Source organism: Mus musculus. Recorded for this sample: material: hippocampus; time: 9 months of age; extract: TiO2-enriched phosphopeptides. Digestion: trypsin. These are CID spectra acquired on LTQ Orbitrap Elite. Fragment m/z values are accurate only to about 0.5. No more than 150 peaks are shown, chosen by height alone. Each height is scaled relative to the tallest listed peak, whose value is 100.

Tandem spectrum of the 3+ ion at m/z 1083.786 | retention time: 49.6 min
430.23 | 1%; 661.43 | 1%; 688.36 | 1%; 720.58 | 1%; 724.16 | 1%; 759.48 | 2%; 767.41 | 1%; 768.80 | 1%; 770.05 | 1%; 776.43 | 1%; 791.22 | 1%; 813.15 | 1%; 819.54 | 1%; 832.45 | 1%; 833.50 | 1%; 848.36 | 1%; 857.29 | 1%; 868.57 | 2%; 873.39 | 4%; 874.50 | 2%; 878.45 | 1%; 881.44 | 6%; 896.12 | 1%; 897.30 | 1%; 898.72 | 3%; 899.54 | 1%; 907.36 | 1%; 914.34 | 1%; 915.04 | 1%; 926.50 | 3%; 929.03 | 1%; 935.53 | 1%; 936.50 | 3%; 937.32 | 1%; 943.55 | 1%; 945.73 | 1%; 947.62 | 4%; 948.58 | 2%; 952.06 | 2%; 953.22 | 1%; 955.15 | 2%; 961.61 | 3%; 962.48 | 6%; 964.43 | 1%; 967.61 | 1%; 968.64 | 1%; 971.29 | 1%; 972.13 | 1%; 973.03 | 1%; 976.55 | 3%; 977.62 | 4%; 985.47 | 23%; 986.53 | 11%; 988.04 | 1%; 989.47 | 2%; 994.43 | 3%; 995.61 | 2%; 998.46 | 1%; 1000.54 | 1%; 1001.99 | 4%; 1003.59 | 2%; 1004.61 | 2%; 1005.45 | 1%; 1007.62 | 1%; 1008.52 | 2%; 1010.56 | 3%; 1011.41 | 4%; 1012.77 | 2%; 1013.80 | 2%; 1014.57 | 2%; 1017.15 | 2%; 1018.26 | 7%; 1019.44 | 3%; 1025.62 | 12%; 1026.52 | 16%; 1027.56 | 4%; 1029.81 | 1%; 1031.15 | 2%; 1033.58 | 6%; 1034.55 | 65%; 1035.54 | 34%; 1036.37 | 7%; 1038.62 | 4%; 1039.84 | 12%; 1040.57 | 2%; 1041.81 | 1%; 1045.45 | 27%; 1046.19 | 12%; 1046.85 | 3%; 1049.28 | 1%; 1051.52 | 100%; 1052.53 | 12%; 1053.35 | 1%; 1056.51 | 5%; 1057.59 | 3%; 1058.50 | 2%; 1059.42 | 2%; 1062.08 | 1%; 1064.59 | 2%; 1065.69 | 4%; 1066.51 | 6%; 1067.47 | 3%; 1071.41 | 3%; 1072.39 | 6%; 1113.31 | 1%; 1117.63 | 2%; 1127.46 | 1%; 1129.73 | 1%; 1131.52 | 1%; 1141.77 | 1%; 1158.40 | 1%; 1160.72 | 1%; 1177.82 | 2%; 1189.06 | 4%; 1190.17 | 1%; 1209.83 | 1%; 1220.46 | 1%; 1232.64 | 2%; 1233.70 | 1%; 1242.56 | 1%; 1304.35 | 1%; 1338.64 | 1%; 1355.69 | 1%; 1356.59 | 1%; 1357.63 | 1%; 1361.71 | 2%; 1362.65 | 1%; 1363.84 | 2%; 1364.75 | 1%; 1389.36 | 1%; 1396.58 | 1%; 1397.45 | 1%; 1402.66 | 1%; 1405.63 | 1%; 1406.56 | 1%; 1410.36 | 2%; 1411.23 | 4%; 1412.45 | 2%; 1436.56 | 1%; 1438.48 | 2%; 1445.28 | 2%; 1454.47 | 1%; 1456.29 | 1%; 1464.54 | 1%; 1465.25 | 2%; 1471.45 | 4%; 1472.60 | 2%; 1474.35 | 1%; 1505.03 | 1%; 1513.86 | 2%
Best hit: HSSDVLKEESEDDQNHS[Phospho]DEDNTEVSPVK (prob. 0.90)
Modifications: phosphorylation on S17; Intensity explained: 22%; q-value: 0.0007; Protein: Ras-specific guanine nucleotide-releasing factor 1 (Rasgrf1, P27671); Measured neutral mass: 3248.336 Da
Peak annotations: 1051.52 is prec-H3PO4(3+), 1025.62 is b9, 1471.45 is b13, 873.39 is y8, 1189.06 is b20(2+), 1117.63 is y10, 1361.71 is b24-H3PO4(2+), 874.50 is y8 M+1, 1472.60 is b13 M+1